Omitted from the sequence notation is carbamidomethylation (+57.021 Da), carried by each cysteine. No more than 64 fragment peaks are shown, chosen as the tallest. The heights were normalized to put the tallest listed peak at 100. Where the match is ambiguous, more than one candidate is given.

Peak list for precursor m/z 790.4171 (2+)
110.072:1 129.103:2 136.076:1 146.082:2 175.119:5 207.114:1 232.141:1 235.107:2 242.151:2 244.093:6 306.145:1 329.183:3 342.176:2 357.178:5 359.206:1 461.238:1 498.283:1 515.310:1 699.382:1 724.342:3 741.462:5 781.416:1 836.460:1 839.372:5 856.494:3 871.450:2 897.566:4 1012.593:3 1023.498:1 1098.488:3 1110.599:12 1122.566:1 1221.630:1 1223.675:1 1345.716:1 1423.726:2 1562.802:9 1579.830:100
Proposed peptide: RAYAFDDIAVVPSR [0.99]
Theoretical neutral mass: 1578.8154 Da; Precursor mass error: +2.7 ppm; Matched intensity: 66%; Cleavages seen: 7 of 13; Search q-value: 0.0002; From protein: Oxidoreductase (SRIMR7_22680, A0ABY3Z624); Precursor neutral mass: 1578.820 Da
Labelled peaks: 136.076 imm. Y, 175.119 y(1), 342.176 y(3)-NH3, 359.206 y(3), 724.342 b(6), 741.462 y(7), 781.416 precursor-H2O 2+, 839.372 b(7), 856.494 y(8), 1023.498 b(9), 1122.566 b(10), 1221.630 b(11), 1423.726 y(13), 1579.830 precursor

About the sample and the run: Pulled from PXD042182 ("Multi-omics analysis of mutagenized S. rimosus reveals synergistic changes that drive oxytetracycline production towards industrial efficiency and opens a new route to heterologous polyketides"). organism=Streptomyces rimosus subsp. rimosus. Recorded for this sample: material: cells. Digestion was done with trypsin. Instrument = Q Exactive HF. Charge deconvolution was applied to those fragments whose charge was readable.